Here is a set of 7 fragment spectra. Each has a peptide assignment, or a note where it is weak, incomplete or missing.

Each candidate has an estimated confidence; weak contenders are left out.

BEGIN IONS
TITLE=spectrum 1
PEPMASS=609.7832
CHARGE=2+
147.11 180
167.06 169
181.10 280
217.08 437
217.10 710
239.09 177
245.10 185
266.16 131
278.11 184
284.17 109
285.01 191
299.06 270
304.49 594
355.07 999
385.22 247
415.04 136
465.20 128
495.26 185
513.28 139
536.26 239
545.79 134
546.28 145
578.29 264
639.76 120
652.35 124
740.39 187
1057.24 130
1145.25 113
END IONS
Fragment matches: y1 (147.11), y2 (284.17), y3 (385.22), y4 (513.28), y9^2+ (536.26), b2 (245.10), y2-H2O (266.16), y4-H2O (495.26), b2-CH4SO (181.10), a2 (217.10)
Best match: M[Oxidation]PSM[Oxidation]NIQTHK [99%]

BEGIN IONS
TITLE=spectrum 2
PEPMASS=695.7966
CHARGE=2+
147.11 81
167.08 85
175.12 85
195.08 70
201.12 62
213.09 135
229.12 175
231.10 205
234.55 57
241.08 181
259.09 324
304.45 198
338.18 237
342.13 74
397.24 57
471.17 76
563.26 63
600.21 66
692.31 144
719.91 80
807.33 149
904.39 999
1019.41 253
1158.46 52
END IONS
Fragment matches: y1 (147.11), y5 (563.26), y6 (692.31), y7 (807.33), y8 (904.39), y9 (1019.41), b2 (259.09), y2-NH3 (201.12), b2-H2O (241.08), a2 (231.10), internal-DP (213.09), internal-ID (229.12), internal-PDE (342.13), internal-PDEE (471.17), internal-PDEEE (600.21)
Best match: EEIDPDEEESAK [99%]

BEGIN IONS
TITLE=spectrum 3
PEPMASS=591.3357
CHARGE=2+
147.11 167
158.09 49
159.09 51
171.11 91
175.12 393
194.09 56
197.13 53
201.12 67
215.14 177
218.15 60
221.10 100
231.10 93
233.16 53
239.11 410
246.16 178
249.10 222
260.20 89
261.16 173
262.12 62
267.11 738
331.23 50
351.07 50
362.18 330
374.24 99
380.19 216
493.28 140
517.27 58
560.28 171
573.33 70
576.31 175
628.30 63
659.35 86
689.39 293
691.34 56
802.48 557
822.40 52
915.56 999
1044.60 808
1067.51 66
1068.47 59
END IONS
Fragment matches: y1 (175.12), y5 (576.31), y6 (689.39), y7 (802.48), y8 (915.56), y9 (1044.60), b2 (267.11), b3 (380.19), b4 (493.28), y1-NH3 (158.09), b2-H2O (249.10), b3-H2O (362.18), a2 (239.11), internal-LS (201.12)
Best match: HEILLSQSVR [99%]

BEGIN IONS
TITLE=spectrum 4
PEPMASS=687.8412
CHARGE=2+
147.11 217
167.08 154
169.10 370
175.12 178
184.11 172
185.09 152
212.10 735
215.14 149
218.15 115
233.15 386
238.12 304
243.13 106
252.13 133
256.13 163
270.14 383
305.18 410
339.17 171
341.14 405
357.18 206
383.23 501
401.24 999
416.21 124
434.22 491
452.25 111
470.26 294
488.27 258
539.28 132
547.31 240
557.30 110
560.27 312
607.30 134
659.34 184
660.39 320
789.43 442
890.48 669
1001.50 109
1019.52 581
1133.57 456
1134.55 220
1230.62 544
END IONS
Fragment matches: y1 (147.11), y2 (218.15), y3 (305.18), y4 (434.22), y5 (547.31), y6 (660.39), y7 (789.43), y8 (890.48), y9 (1019.52), y10 (1133.57), y11 (1230.62), y4-H2O (416.21), y9-H2O (1001.50), y11-NH3^2+ (607.30), internal-SP-H2O (167.08), internal-PN-CO (184.11), internal-SP (185.09), internal-PN (212.10), internal-EL-CO (215.14), internal-EL (243.13), internal-PNE (341.14)
Best match: GSPNETELIESAK [99%]

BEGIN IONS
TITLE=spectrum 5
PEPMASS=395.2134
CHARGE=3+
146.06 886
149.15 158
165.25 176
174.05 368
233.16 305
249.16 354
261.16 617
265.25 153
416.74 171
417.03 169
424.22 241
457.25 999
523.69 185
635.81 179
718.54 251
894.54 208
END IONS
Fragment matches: y3 (457.25), b2 (261.16), a2 (233.16)
Best match: FLRYFFYK [70%]

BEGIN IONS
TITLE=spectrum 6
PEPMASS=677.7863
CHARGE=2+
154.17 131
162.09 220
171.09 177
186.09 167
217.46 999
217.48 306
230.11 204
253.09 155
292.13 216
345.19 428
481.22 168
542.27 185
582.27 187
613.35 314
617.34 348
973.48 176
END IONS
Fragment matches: b2 (253.09)
Best match: DHYGIM[Oxidation]M[Oxidation]YHR [60%]

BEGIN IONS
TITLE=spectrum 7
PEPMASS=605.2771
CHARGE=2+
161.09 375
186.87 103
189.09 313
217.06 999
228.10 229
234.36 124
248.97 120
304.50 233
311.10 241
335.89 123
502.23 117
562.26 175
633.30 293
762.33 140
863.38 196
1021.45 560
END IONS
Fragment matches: y8 (1021.45), b2 (189.09), y8-H2O^2+ (502.23), a2 (161.09)
Best match: TSSSYRHDEK [60%]

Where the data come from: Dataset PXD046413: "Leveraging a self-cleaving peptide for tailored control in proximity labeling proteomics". Organism(s): Homo sapiens. The sample was digested using trypsin. Spectrometer: Q Exactive HF. Peaks come from MaxQuant's processed lists, in which most multiply charged fragments are given as 1+.